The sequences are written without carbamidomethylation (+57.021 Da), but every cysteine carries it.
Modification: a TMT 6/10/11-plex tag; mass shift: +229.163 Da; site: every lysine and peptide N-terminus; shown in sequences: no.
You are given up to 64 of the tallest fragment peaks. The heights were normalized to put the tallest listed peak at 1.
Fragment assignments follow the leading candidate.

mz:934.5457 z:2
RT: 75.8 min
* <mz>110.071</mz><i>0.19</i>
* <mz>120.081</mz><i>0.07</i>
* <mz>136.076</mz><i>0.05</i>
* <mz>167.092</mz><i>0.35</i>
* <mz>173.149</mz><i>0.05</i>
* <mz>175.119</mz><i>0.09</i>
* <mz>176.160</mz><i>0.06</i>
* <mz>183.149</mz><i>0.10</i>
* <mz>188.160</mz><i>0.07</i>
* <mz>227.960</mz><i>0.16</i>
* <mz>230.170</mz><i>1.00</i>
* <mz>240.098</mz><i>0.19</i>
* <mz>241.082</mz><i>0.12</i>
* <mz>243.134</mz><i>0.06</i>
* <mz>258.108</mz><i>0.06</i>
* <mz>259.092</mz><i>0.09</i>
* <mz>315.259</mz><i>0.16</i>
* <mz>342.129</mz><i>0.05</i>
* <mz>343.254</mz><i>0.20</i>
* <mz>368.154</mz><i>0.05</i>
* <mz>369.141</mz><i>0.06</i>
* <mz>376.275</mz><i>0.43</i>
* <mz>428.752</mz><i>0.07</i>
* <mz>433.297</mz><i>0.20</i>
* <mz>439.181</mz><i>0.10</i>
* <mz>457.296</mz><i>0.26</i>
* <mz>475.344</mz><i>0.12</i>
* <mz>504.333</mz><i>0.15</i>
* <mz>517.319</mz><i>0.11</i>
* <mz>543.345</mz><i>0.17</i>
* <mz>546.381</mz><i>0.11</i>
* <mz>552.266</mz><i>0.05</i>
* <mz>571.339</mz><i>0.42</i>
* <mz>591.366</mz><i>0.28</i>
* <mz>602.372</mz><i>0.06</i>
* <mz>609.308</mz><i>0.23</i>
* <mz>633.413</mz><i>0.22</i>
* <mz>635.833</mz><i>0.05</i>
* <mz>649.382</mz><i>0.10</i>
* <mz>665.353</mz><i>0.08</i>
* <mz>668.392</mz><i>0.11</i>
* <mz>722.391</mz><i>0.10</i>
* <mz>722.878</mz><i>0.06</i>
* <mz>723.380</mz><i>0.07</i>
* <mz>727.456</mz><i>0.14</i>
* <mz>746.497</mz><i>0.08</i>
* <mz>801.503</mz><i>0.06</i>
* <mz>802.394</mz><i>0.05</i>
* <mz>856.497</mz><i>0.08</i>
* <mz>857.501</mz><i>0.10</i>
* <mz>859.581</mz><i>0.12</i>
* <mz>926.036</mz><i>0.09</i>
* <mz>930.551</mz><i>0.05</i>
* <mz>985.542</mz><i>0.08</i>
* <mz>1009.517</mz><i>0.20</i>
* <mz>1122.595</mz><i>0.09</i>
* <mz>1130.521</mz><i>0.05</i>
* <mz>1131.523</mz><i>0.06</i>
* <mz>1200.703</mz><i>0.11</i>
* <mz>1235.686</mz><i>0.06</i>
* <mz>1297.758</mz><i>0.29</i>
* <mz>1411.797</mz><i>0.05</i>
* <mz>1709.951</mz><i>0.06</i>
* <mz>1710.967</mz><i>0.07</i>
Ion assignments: 376.275 is y_1 +K, 475.344 is y_2 +V, 546.381 is y_3 +A, 633.413 is y_4 +S, 746.497 is y_5 +I, 859.581 is y_6 +L, 1200.703 is y_9 +PED, 1297.758 is y_10 +P, 649.382 is y_10^2, 1411.797 is y_11 +N, 343.254 is b_1 +L, 457.296 is b_2 +N, 571.339 is b_3 +N, 668.392 is b_4 +P, 1009.517 is b_7 +PED, 1122.595 is b_8 +L, 1235.686 is b_9 +I, 315.259 is a_1, 543.345 is a_3, 926.036 is p-NH3^2, 342.129 is internal-PED, 439.181 is internal-PPED, 552.266 is internal-PPEDL, 665.353 is internal-PPEDLI, 230.170 is cleaved tag
Sequence: LNNPPEDLISAVK
Conf.: 0.99
Also possible: none
Molecular formula: C78[13C]8H144N18[15N]2O25; Theoretical neutral mass: 1867.0821 Da; Error: -2.8 ppm; Explained intensity: 54%; Bond coverage: 10 of 12; Source protein: Mitotic checkpoint control protein (Bub3, O76523); Protein's organism: Drosophila melanogaster; Precursor neutral mass: 1867.077 Da; Stretches of unproven order: P5-D7

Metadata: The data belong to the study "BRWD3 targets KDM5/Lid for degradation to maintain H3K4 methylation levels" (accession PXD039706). The sample was obtained from Drosophila melanogaster. Recorded for this sample: material: embryos; time: 18-24 h after egg laying; extract: anti-HA immunoprecipitation; mixed conditions: BRWD3-HA IP and Oregon-R control IP, 3 replicates each. Proteolysis was carried out with trypsin. The instrument in this experiment was Orbitrap Fusion; ions were fragmented by HCD.